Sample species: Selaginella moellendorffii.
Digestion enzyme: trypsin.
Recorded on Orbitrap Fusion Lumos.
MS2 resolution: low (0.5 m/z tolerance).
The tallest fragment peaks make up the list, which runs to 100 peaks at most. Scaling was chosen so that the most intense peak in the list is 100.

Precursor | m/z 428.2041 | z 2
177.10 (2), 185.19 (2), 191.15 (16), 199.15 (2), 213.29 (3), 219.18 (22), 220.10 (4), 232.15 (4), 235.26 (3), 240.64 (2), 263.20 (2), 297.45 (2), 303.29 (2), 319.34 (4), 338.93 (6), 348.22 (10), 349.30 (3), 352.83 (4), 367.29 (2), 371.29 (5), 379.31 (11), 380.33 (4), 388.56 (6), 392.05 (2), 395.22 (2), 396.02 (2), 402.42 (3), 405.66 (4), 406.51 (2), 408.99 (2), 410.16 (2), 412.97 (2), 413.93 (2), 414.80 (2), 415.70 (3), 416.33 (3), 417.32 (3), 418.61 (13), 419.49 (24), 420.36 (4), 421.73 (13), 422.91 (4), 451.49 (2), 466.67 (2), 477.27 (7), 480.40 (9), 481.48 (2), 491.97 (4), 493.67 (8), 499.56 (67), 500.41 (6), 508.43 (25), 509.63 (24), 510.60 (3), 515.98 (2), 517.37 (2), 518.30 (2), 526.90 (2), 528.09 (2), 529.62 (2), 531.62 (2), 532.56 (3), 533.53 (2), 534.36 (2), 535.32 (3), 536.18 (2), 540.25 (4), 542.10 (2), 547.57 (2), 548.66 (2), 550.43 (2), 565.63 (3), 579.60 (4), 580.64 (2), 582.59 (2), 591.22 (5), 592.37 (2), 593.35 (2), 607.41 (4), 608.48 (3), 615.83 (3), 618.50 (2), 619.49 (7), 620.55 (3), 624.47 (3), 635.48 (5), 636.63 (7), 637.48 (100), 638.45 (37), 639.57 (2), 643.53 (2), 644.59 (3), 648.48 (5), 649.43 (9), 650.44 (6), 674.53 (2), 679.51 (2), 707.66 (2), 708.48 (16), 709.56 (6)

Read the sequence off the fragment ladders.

Precursor m/z = 428.2041, charge = 2+, neutral mass = 854.394 Da.

Beginning at water plus a proton (19.018), read the y ions from the C-terminus:
y2 232.15: +213.13 = a gap that fits G + R, or N + V (order open)
y3 379.31: +147.16 = F
y4 508.43: +129.12 = E
y5 637.48: +129.05 = E
y6 708.48: +71.00 = A
Taking the last y ion from MH+ leaves 146.92 = F

b-ion series, N-terminus onward, starting at 1.007 (a proton):
b2 219.18: +218.17 = a gap that fits A + F, or A + M(+15.99), or C + D, or M + S (order open)
b3 348.22: +129.04 = E
b4 477.27: +129.05 = E
Subtract the last b ion from the whole peptide (MH+, less water): 360.12 = a gap, left open

From these steps alone: FAEEF[213.13].

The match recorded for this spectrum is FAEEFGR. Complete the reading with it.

Gap 213.13 -> GR (213.123)
Calculated mass 854.392 Da; observed 854.394 Da.

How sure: 95%
Labelled peaks:
232.15,y2+
379.31,y3+
508.43,y4+
637.48,y5+
708.48,y6+
219.18,b2+
348.22,b3+
477.27,b4+
191.15,a2+
419.49,p-H2O++
638.45,y5+ isotope
709.56,y6+ isotope